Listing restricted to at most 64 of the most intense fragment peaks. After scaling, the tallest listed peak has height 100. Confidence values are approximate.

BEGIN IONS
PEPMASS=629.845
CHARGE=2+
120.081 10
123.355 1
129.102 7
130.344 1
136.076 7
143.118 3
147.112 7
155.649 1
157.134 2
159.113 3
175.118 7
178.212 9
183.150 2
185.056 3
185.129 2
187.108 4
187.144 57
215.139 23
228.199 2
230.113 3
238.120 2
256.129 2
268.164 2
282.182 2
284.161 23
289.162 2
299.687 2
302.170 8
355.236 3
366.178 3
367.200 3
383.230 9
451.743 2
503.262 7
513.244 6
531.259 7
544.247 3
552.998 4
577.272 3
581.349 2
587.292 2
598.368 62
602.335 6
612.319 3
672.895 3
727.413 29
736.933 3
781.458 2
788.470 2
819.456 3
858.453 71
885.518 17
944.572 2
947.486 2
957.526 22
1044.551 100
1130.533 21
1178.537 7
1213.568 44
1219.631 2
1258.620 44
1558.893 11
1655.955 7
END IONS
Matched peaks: 175.118 y1 +R, 289.162 y2 +N, 598.368 y5 +PLV, 299.687 y5++, 727.413 y6 +E, 858.453 y7 +M, 957.526 y8 +V, 1044.551 y9 +S, 215.139 b2 +TL, 302.170 b3 +S, 581.349 y5-NH3, 284.161 b3-H2O, 383.230 b4-H2O, 187.144 a2, 159.113 internal-SV-CO, 187.108 internal-SV
Top candidate: TLSVMEPLVNR
Estimated probability: 0.99
Modifications: none; Monoisotopic mass: 1257.6751 Da; Intensity explained: 59%; Bond coverage: 7 of 10; Source protein: Testis-expressed protein 10 (LOC113498245, A0A7E5W066); Residues: 481-491; Observed mass: 1257.675 Da

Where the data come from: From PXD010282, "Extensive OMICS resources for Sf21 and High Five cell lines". The study covers Spodoptera frugiperda and Trichoplusia ni. Experimental condition: strain: High Five; material: cells; extract: tryptic peptides, high pH reversed-phase prefractionated; method: MaxQuant Andromeda peak list, HCD FTMS. Enzyme: trypsin. Where isotope peaks gave a fragment's charge, it was converted to its singly charged m/z.